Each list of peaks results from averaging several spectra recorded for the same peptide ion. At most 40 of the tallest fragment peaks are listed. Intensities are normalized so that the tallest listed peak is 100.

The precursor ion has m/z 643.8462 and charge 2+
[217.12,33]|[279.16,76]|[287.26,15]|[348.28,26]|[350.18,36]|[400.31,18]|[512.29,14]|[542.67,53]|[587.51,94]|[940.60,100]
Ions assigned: 348.28 = b3, 587.51 = y10(2+)
Rank 1: LAYDTQGIIHR
How sure: 60%
Close rivals: nothing close

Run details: This one is from Zea mays. Frag. method: HCD. Fragments were measured at unit resolution, so match them within 0.5 m/z.